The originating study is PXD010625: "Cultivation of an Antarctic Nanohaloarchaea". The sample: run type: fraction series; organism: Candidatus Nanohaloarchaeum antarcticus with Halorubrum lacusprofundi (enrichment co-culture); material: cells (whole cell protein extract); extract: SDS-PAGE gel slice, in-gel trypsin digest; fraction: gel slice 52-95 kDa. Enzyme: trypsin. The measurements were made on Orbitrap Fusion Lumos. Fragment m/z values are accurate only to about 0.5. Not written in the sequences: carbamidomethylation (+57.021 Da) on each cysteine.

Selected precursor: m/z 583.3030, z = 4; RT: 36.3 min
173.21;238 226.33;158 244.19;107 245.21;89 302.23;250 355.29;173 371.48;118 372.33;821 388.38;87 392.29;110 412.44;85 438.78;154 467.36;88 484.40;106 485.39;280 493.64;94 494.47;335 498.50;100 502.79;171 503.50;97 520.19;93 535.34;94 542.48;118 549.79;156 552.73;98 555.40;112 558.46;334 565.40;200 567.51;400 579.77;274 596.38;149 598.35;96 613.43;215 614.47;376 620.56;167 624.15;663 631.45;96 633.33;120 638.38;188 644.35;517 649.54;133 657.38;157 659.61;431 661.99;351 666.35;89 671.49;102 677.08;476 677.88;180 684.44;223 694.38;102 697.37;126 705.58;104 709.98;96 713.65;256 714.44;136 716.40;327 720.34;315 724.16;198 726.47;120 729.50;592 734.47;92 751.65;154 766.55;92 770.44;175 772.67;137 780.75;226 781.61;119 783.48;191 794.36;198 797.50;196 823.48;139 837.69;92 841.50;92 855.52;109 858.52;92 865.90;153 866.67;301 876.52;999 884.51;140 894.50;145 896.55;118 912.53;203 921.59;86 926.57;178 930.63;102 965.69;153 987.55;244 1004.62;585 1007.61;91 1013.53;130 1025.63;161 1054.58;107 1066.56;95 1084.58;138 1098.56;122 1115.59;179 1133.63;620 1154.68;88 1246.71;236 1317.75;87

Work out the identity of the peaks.
372.33 -> y3, 485.39 -> y4, 614.47 -> y5, 729.50 -> y6, 876.52 -> y7, 1004.62 -> y8, 1133.63 -> y9, 567.51 -> y9²⁺, 1246.71 -> y10, 624.15 -> y10²⁺, 1317.75 -> y11, 659.61 -> y11²⁺, 724.16 -> y12²⁺, 837.69 -> y14²⁺, 965.69 -> y17²⁺, 644.35 -> y17³⁺, 677.08 -> y18³⁺, 720.34 -> y19³⁺, 173.21 -> b2, 302.23 -> b3, 657.38 -> b7, 770.44 -> b8, 884.51 -> b9, 1013.53 -> b10, 1084.58 -> b11, 355.29 -> y3-NH3, 467.36 -> y4-H2O, 858.52 -> y7-H2O, 987.55 -> y8-NH3, 1115.59 -> y9-H2O, 1066.56 -> b11-H2O

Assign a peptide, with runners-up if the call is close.
GDEVAKGINEALEQFDEIPKK (99%)

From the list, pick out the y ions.
y3, y4, y5, y6, y7, y8, y9, y10, y11, y12, y14, y17, y18 and y19.

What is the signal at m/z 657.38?
m/z 657.38 = b7; the first 7 residues (GDEVAKG), charge 1+.

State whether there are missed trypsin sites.
After K6 and K20; 2 in total.

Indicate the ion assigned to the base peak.
Ion: y7. m/z: 876.52. Corresponds to the last 7 residues (FDEIPKK), charge 1+.